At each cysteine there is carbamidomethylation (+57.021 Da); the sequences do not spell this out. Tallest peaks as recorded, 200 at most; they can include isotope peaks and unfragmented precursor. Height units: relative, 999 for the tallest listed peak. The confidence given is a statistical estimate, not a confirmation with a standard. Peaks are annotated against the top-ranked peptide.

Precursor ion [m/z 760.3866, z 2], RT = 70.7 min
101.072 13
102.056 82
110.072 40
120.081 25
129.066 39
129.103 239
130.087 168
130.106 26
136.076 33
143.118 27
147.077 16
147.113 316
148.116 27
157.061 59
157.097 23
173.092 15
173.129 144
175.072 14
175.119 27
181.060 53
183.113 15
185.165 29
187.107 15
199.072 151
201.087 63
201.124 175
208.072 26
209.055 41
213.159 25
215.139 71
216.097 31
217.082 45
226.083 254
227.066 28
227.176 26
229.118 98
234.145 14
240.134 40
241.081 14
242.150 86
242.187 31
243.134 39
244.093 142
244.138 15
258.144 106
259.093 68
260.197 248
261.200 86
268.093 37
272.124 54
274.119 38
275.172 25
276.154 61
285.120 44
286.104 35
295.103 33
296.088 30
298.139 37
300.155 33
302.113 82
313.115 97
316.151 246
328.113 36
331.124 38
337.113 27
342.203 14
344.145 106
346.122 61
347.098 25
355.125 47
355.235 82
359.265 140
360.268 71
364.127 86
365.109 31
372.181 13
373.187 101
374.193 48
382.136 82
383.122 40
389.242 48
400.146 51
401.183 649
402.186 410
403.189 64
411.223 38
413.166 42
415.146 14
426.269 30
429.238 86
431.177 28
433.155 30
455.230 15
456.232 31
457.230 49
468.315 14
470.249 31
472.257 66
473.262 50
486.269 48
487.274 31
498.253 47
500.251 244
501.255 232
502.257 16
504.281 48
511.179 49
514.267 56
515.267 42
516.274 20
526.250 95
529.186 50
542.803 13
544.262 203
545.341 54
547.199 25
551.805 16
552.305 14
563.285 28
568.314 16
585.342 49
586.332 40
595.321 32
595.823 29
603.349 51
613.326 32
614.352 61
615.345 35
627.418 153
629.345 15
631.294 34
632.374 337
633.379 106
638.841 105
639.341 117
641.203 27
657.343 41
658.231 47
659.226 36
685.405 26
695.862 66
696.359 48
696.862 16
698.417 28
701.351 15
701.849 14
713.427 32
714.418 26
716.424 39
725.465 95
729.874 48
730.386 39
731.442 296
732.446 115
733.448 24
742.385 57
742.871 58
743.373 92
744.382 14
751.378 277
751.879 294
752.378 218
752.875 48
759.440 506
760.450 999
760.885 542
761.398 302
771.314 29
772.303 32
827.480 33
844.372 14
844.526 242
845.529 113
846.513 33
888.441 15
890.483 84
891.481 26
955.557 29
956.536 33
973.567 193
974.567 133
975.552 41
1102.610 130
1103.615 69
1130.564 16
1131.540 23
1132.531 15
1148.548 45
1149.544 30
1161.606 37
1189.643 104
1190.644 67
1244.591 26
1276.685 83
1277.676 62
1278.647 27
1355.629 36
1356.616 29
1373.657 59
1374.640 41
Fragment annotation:
m/z 147.113: y(1)
m/z 276.154: y(2)
m/z 389.242: y(3)
m/z 545.341: y(4)
m/z 632.374: y(5)
m/z 731.442: y(6)
m/z 844.526: y(7)
m/z 973.567: y(8)
m/z 1102.610: y(9)
m/z 551.805: y(9)^2+
m/z 1189.643: y(10)
m/z 595.321: y(10)^2+
m/z 1276.685: y(11)
m/z 638.841: y(11)^2+
m/z 695.862: y(12)^2+
m/z 244.093: b(2)
m/z 331.124: b(3)
m/z 547.199: b(5)
m/z 1373.657: b(12)
m/z 129.103: y(1)-18
m/z 130.087: y(1)-17
m/z 258.144: y(2)-18
m/z 615.345: y(5)-17
m/z 713.427: y(6)-18
m/z 714.418: y(6)-17
m/z 955.557: y(8)-18
m/z 956.536: y(8)-17
m/z 542.803: y(9)-18^2+
m/z 226.083: b(2)-18
m/z 227.066: b(2)-17
m/z 313.115: b(3)-18
m/z 400.146: b(4)-18
m/z 529.186: b(5)-18
m/z 658.231: b(6)-18
m/z 771.314: b(7)-18
m/z 772.303: b(7)-17
m/z 1356.616: b(12)-17
m/z 102.056: a(1)
m/z 216.097: a(2)
m/z 751.378: parent-18^2+
m/z 328.113: internal SEE-18
m/z 342.203: internal ELV
m/z 346.122: internal SEE
m/z 429.238: internal ELVS
m/z 433.155: internal SSEE
m/z 486.269: internal SRLE
m/z 130.106: y(1)-18 isotope
m/z 148.116: y(1) isotope
m/z 487.274: internal SRLE isotope
m/z 552.305: y(9)^2+ isotope
m/z 595.823: y(10)^2+ isotope
m/z 633.379: y(5) isotope
m/z 639.341: y(11)^2+ isotope
m/z 696.359: y(12)^2+ isotope
m/z 696.862: y(12)^2+ 2nd isotope
m/z 732.446: y(6) isotope
m/z 733.448: y(6) 2nd isotope
m/z 751.879: parent-18^2+ isotope
m/z 752.378: parent-18^2+ 2nd isotope
m/z 752.875: parent-18^2+ 3rd isotope
m/z 845.529: y(7) isotope
m/z 974.567: y(8) isotope
m/z 1103.615: y(9) isotope
m/z 1190.644: y(10) isotope
Top hit: ENSSEELVSRLEK (very high)
Theoretical neutral mass: 1518.7526 Da
Precursor error: +4.0 ppm
Matched intensity: 36%
Backbone bonds with an ion: 12 of 12
Organism: Homo sapiens
Order taken from the database: none

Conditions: Species of origin: Homo sapiens. Recorded for this sample: method: Q Exactive, LC-MS/MS. Protease: trypsin. The spectra were recorded with HCD fragmentation.